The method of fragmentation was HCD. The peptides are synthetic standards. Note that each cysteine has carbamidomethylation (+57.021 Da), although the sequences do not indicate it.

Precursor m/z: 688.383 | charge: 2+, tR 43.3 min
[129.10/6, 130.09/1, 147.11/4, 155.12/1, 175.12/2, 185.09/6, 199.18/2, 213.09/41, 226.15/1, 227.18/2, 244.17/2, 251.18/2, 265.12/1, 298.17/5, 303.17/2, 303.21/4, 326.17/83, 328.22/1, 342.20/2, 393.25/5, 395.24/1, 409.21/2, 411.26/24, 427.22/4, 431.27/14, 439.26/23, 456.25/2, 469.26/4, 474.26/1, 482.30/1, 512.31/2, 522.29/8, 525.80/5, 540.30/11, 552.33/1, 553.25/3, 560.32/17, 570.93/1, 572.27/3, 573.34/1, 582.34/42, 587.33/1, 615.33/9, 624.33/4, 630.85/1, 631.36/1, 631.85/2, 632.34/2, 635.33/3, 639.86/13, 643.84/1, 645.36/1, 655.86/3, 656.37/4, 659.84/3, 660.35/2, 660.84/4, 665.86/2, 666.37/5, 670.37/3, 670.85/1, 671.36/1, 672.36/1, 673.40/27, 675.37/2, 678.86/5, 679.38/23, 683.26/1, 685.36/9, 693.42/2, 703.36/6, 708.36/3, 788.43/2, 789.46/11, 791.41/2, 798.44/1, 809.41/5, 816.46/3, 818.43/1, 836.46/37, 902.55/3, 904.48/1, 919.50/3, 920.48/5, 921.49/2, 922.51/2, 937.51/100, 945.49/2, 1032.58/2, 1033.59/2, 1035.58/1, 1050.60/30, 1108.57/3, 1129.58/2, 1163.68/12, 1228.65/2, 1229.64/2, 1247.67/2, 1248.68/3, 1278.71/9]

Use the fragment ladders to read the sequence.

The 2+ precursor ion, m/z 688.383, has neutral mass 1374.751 Da.

y series, read from the C-terminus, starting from water plus a proton (19.018):
y1 147.11: +128.09 = K
y2 303.21: +156.10 = R
y3 431.27: +128.06 = Q
y4 560.32: +129.05 = E
y5 673.40: +113.08 = L/I
y6 836.46: +163.06 = Y
y7 937.51: +101.05 = T
y8 1050.60: +113.09 = L/I
y9 1163.68: +113.08 = L/I
y10 1278.71: +115.03 = D
Difference between MH+ and the last y ion: 97.05 = P

b ladder, read from the N-terminal end, beginning with a proton (1.007):
b2 213.09: +212.08 = maybe D + P; order not shown
b3 326.17: +113.08 = L/I
b4 439.26: +113.09 = L/I
b5 540.30: +101.04 = T
b6 703.36: +163.06 = Y
b7 816.46: +113.10 = L/I
b8 945.49: +129.03 = E
b10 1229.64: +284.15 = maybe Q + R; order not shown
Last b ion to MH+ minus water: 128.11 = K

Match: PDLITYLEQRK, calculated mass 1374.751 Da. The mass differences alone cannot distinguish L from I.

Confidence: almost certain
Matched peaks:
129.10  y(1)-H2O
130.09  y(1)-NH3
147.11  y(1)
185.09  a(2)
199.18  LI-CO internal
213.09  b(2)
227.18  LI internal
265.12  TY internal
298.17  a(3)
303.21  y(2)
326.17  b(3)
328.22  LIT internal
342.20  DLI internal
411.26  a(4)
431.27  y(3)
439.26  b(4)
469.26  y(7)²⁺
512.31  a(5)
522.29  b(5)-H2O
525.80  y(8)²⁺
540.30  b(5)
560.32  y(4)
573.34  y(9)-H2O²⁺
582.34  y(9)²⁺
615.33  b(10)²⁺
630.85  y(10)-H2O²⁺
631.36  y(10)-H2O²⁺ isotope
639.86  y(10)²⁺
656.37  y(5)-NH3
673.40  y(5)
675.37  a(6)
679.38  precursor-H2O²⁺
685.36  b(6)-H2O
703.36  b(6)
798.44  b(7)-H2O
816.46  b(7)
836.46  y(6)
919.50  y(7)-H2O
920.48  y(7)-NH3
937.51  y(7)
945.49  b(8)
1032.58  y(8)-H2O
1033.59  y(8)-H2O isotope
1050.60  y(8)
1163.68  y(9)
1229.64  b(10)
1278.71  y(10)